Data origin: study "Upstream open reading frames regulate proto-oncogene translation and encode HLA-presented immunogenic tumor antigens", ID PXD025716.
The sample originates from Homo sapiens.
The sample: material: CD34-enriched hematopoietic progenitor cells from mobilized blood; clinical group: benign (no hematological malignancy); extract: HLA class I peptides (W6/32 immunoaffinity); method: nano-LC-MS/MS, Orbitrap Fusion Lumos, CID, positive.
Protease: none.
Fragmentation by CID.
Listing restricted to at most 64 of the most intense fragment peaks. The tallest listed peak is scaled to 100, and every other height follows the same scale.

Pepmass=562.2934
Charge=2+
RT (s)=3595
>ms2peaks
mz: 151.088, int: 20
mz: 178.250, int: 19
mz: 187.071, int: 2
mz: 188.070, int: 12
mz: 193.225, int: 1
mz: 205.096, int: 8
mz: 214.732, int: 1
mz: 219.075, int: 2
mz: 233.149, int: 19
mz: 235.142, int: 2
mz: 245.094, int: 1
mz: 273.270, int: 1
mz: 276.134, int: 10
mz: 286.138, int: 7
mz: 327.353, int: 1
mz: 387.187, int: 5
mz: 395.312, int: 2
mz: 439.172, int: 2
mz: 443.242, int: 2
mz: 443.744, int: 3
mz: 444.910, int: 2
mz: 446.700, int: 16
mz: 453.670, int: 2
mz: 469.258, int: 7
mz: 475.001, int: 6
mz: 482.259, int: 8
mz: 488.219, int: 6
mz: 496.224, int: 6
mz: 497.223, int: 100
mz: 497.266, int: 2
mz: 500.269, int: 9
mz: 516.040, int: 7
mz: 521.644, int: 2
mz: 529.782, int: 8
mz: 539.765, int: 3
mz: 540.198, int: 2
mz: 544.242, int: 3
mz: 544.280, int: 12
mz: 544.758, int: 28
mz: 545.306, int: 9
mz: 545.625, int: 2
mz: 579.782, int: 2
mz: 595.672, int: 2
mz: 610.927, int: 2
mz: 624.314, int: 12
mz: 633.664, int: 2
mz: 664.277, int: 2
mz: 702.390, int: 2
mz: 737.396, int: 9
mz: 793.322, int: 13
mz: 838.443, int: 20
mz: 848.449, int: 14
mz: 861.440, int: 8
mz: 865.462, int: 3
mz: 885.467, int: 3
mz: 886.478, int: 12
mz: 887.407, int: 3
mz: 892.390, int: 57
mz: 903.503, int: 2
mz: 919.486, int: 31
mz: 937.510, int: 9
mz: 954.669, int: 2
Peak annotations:
ion	m/z
y1 +W	205.096
y2 +A	276.134
y5 +KGY	624.314
y6 +I	737.396
y7 +T	838.443
y8 +V	937.510
y8^2	469.258
b2 +GE	187.071
b3 +V	286.138
b4 +T	387.187
b5 +I	500.269
b8 +KGY	848.449
b9 +A	919.486
b5-H2O	482.259
Top candidate: GEVTIKGYAW
Estimated probability: 0.99
Lower-ranked matches: none close
Mods: none | Chemical formula: C53H78N12O15 | Precursor error: +1.1 ppm | Backbone bonds with an ion: 6 of 9 | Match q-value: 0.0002 | Organism: Homo sapiens | Order not shown by the fragments: G1-E2, K6-Y8